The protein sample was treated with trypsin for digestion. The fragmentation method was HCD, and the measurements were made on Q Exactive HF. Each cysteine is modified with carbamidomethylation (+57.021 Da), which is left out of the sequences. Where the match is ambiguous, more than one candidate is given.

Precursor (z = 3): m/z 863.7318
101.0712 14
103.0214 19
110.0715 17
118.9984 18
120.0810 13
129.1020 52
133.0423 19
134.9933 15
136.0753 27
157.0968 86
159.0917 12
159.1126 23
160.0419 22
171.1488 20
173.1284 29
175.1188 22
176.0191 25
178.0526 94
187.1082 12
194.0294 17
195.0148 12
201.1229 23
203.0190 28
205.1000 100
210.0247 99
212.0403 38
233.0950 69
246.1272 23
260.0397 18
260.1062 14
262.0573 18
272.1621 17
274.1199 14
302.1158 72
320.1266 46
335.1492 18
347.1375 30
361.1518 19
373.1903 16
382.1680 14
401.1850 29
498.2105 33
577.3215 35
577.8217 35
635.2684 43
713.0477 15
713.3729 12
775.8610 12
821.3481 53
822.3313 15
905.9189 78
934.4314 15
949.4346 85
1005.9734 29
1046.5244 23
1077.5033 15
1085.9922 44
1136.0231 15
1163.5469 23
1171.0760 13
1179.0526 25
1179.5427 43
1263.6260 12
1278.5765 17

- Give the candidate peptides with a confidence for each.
    TMSVCISPYSGKDTQIWHYCR | 99%

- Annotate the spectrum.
  y1 = 175.1188 | y2 = 335.1492 | y3 = 498.2105 | y4 = 635.2684 | y5 = 821.3481 | y6 = 934.4314 | y8 = 1163.5469 | y9 = 1278.5765 | y12²⁺ = 775.8610 | y14²⁺ = 905.9189 | y15²⁺ = 949.4346 | y16²⁺ = 1005.9734 | y17²⁺ = 1085.9922 | y19²⁺ = 1179.0526 | b2 = 233.0950 | b3 = 320.1266 | b3-H2O = 302.1158 | b4-H2O = 401.1850 | a2 = 205.1000 | int. SV-CO = 159.1126 | int. IS-CO = 173.1284 | int. SV = 187.1082 | int. IS = 201.1229 | int. CI-CO = 246.1272 | int. VC = 260.1062 | int. CI = 274.1199 | int. SVC = 347.1375 | int. CIS = 361.1518 | int. VCI = 373.1903 | imm Q = 101.0712 | imm H = 110.0715 | imm C(cam) = 133.0423 | imm Y = 136.0753 | imm W = 159.0917

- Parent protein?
  Beta/gamma crystallin domain-containing protein 3 (Crybg3, Q80W49), residues 897 to 917.

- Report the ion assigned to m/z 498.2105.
  m/z 498.2105 represents y3, namely the last 3 residues (YCR), charge 1+.